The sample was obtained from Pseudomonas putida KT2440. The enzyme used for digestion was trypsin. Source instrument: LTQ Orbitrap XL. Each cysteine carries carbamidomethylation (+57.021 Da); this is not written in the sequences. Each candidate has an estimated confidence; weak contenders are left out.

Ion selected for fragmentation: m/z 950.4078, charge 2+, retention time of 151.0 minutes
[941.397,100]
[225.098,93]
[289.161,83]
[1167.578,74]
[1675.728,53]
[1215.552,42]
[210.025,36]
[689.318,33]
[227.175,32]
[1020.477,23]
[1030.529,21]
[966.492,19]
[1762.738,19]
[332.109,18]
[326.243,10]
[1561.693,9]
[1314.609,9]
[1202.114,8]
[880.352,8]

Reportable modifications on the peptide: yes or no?
None.

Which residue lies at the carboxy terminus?
Arginine, symbol R.

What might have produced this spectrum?
- HSNSCFFTMVAVDDNR | probable, 90%

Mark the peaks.
289.161,y2
689.318,y6
1020.477,y9
1314.609,y11
1561.693,y13
1675.728,y14
1762.738,y15
225.098,b2
880.352,b7
941.397,parent-18^2

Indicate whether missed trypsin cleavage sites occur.
No missed cleavages.